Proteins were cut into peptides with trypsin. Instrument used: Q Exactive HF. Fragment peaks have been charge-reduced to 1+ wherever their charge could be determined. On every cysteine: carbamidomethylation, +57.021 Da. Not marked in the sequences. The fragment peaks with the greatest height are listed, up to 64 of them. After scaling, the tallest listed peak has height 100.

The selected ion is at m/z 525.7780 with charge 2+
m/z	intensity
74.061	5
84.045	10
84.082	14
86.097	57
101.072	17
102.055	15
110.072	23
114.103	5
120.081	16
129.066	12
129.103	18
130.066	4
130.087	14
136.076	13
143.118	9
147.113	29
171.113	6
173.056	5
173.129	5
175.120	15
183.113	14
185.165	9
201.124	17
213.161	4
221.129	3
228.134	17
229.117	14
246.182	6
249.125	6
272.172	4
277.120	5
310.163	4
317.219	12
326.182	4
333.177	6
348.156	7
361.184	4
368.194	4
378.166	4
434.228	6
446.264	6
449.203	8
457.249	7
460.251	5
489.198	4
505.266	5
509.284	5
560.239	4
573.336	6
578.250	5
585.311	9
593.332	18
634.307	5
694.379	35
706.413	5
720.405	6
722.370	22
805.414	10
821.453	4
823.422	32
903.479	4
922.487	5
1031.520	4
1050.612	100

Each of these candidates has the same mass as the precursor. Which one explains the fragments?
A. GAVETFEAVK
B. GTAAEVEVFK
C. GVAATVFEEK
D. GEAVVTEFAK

Best fit: A

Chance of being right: 0.99
Fragment assignments:
* 147.113 = y1
* 246.182 = y2
* 317.219 = y3
* 446.264 = y4
* 593.332 = y5
* 694.379 = y6
* 823.422 = y7
* 922.487 = y8
* 129.066 = b2
* 228.134 = b3
* 129.103 = y1-H2O
* 130.087 = y1-NH3
* 805.414 = y7-H2O
* 101.072 = a2
* 348.156 = internal FEA
* 378.166 = internal ETF
* 449.203 = internal TFEA
* 74.061 = T immonium
* 84.045 = E-H2O immonium
* 84.082 = K-NH3 immonium
* 102.055 = E immonium
* 120.081 = F immonium